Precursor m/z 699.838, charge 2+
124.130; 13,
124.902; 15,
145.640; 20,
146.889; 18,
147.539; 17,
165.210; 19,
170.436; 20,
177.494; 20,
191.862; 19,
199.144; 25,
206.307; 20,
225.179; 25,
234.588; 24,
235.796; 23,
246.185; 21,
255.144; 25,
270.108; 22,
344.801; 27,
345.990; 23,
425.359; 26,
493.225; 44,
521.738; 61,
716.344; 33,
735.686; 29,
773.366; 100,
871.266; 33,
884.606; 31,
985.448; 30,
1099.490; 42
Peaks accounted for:
716.34 y(10)
773.37 y(11) +G
985.45 y(13) +PD
493.23 y(13)++
521.74 y(14)++ +G
1099.49 y(15) +G
199.14 b(2) +VV
270.11 internal-GPD
First choice: VVTGGPDGGGAGGGGGAR (prob. 0.90)
Elemental formula: C55H91N21O22; Backbone bonds with an ion: 6 of 17; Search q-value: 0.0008; Protein: Restriction endonuclease subunit R (THSYN_06330, A0A2K8U4U3); Location: 580-597; Precursor neutral mass: 1397.661 Da; Order not fixed by the main ion series: P6-D7, G9-R18

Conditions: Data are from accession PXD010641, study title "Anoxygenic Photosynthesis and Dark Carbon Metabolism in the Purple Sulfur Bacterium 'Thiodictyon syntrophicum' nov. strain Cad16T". This one is from Candidatus Thiodictyon syntrophicum str. Cad16. Sample conditions: strain: Cad16T; genome: GCA_002813775.1; material: cells from in situ dialysis bag culture; medium: autotrophic Pfennig's medium II; setting: Lake Cadagno chemocline, in situ. Enzymatic digestion was performed using trypsin. Fragmentation was carried out by HCD, with Q Exactive as the instrument.